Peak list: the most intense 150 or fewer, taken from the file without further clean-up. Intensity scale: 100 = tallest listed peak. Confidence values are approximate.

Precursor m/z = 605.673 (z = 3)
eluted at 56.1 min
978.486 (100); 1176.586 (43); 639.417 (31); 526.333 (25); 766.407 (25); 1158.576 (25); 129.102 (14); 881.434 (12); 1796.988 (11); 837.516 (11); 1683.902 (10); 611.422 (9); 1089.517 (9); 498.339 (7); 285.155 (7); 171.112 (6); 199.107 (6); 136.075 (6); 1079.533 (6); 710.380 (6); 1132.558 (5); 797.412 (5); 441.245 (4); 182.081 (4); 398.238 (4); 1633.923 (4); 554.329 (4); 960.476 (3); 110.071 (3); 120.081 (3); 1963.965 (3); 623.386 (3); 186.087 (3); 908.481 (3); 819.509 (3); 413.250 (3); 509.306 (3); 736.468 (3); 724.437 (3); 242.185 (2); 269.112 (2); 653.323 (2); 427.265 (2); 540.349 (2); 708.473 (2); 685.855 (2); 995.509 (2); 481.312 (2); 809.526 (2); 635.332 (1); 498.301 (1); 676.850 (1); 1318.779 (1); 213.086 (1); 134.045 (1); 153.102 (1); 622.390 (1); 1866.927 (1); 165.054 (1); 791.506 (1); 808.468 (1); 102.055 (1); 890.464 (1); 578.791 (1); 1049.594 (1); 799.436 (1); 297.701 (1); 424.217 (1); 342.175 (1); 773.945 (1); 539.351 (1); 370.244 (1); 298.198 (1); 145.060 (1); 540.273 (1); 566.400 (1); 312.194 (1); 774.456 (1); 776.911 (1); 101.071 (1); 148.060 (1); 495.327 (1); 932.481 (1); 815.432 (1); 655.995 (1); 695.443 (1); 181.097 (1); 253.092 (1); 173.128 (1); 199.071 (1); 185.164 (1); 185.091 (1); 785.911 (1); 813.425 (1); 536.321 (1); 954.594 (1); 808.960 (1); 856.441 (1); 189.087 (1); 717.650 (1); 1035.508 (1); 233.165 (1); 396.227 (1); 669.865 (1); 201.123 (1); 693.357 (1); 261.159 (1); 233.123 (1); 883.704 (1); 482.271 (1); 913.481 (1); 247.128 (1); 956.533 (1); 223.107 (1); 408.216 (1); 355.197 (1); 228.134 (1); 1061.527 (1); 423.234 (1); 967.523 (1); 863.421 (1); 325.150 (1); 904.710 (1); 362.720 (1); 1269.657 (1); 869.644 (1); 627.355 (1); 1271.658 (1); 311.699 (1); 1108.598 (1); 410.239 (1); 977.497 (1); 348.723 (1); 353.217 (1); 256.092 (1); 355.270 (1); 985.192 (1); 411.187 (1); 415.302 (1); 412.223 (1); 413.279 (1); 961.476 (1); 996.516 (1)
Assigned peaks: 182.08 y1 +Y | 269.11 y2 +S | 653.32 y5 +RID | 766.41 y6 +I | 881.43 y7 +D | 978.49 y8 +P | 1079.53 y9 +T | 540.27 y9++ | 1176.59 y10 +P | 242.19 b2 +IK | 427.27 b4 +GQ | 526.33 b5 +V | 639.42 b6 +I | 736.47 b7 +P | 837.52 b8 +T | 1049.59 b10 +PD | 1318.78 b12 +IR | 773.95 b14++ +ID | 1633.92 b15 +S | 863.42 y7-H2O | 960.48 y8-H2O | 1061.53 y9-H2O | 1158.58 y10-H2O | 1271.66 y11-H2O | 1683.90 y15-H2O | 410.24 b4-NH3 | 509.31 b5-NH3 | 622.39 b6-NH3 | 311.70 b6-NH3++ | 819.51 b8-H2O | 498.34 a5 | 611.42 a6 | 708.47 a7 | 809.53 a8 | 171.11 internal PT-CO | 181.10 internal PT-H2O | 185.09 internal PD-CO | 186.09 internal GQ | 199.11 internal PT | 213.09 internal PD | 228.13 internal QV | 285.16 internal GQV | 398.24 internal GQVI | 411.19 internal PTPD | 413.25 internal KGQV | 482.27 internal PDIR | 498.30 internal DIRI | 710.38 internal PDIRID | 101.07 immonium Q | 136.08 immonium Y | 961.48 y8-H2O M+1
Suggested sequence: IKGQVIPTPDIRIDSY [near certain]
Calculated monoisotopic mass: 1813.9938 Da; Matched intensity: 75%; Cleavages seen: 12 of 15; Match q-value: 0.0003; Protein: Sortilin-related receptor (SORL1, A0AAA9TD06); Residues: 1769-1784; Taxon: Bos taurus; Neutral mass: 1813.997 Da; Residues the ladder does not order: I1-K2, G3-Q4, I13-D14

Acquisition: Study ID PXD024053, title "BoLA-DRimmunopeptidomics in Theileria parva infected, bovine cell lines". The analysed material came from Bos taurus. Digestion protocol: none (no protease).